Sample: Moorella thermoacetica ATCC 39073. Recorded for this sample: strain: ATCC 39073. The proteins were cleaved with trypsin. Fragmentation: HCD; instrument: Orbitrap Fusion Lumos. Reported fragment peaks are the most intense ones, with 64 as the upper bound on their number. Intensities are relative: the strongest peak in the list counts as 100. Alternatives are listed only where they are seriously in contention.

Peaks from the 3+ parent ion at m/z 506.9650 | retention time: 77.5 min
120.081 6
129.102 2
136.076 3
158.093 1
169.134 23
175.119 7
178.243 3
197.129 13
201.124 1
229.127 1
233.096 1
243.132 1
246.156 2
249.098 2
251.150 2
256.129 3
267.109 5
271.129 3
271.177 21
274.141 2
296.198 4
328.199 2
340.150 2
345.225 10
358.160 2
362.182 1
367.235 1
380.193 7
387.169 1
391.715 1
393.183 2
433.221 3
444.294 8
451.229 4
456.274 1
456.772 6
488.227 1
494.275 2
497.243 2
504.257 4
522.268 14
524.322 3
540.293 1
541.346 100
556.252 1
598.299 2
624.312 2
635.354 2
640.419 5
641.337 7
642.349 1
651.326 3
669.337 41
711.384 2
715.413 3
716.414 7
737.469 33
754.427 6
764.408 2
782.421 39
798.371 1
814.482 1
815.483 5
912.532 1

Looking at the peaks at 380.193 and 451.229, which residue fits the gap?
Spacing 71.036 -> alanine (A), residue mass 71.037.

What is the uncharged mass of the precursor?
A neutral mass of 1517.873 Da follows from (m/z − 1.00728) × 3.

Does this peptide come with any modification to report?
None.

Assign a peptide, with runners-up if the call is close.
EHLAAFLPVPVVAR (prob. 99%)

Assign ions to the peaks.
- y5, 541.346
- b6, 669.337
- b7, 782.421
- y7, 737.469
- internal-PV-CO, 169.134
- y5^2+, 271.177
- b5, 522.268
- internal-PV, 197.129
- y3, 345.225
- y4, 444.294
- y1, 175.119
- b3, 380.193
- imm F, 120.081
- a7, 754.427
- b2, 267.109
- y6, 640.419
- b5-H2O, 504.257
- b4, 451.229
- internal-VPV, 296.198
- b6-H2O, 651.326
- b4-H2O, 433.221
- y5-NH3, 524.322
- b7-H2O, 764.408
- y3-NH3, 328.199
- internal-HL, 251.150
- b2-H2O, 249.098
- y2, 246.156
- a5, 494.275
- b3-H2O, 362.182
- internal-PVVA, 367.235
- b7^2+, 391.715
- y2-NH3, 229.127
- y1-NH3, 158.093

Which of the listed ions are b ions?
b2, b3, b4, b5, b6 and b7.

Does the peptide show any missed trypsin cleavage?
No, none.